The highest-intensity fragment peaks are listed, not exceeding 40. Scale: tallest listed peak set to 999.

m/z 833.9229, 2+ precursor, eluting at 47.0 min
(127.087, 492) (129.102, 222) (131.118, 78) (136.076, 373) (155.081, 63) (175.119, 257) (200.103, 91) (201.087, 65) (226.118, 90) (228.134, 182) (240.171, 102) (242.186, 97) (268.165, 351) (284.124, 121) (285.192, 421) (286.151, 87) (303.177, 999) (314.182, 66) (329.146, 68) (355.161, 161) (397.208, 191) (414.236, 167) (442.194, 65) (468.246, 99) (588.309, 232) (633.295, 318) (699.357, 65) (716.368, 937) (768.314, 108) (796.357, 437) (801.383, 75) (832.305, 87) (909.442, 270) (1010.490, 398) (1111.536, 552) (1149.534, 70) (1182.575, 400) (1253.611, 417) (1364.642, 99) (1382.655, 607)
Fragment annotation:
y1+: 175.119
y2+: 303.177
y5+: 633.295
y6+: 796.357
y7+: 909.442
y8+: 1010.490
y9+: 1111.536
y10+: 1182.575
y11+: 1253.611
y12+: 1382.655
b2+: 285.192
b3+: 414.236
y2-NH3+: 286.151
b2-NH3+: 268.165
b3-NH3+: 397.208
b4-NH3+: 468.246
internal EA: 201.087
imm. Y: 136.076
Proposed peptide: LK(+43.01)EAATTLYSQDQR - 0.85
Chemical formula: C70H115N21O26 | Theoretical neutral mass: 1665.8322 Da | Matched intensity: 64% | Bond coverage: 10 of 13 | Organism: Salpingoeca rosetta

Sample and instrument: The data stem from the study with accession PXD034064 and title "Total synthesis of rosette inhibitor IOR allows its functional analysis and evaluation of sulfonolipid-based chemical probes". The sample was digested using trypsin.